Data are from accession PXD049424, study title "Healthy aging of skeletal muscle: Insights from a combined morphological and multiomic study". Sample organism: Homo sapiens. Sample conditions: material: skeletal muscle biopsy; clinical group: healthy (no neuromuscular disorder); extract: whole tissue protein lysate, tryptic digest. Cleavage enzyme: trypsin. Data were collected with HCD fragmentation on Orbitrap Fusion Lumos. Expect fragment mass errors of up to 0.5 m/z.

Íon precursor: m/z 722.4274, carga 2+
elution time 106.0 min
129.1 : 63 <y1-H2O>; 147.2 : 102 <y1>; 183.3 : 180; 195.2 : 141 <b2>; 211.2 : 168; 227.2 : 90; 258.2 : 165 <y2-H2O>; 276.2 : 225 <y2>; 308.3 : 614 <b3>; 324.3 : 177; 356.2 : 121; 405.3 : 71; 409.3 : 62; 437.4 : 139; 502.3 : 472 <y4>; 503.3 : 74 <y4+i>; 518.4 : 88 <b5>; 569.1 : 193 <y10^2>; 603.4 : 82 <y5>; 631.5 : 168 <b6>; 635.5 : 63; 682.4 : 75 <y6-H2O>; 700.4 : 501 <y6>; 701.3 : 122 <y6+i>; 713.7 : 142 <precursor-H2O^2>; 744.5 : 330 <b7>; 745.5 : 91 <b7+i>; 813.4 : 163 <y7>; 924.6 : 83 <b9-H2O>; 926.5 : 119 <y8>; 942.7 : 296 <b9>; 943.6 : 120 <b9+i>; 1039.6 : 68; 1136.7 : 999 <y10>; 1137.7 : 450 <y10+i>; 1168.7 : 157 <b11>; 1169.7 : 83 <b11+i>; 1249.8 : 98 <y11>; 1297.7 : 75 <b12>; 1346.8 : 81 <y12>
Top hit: PPIPLLLPTPEEK, high, 99%
Mods: none
Calculated mass: 1442.8385 Da
Precursor mass error: +1.2 ppm
Cleavages seen: 10 of 12
Protein match: Titin (TTN, Q8WZ42)
Protein positions: 9890-9902
Neutral mass: 1442.840 Da
Order not fixed by the main ion series: P4-L5, P10-E11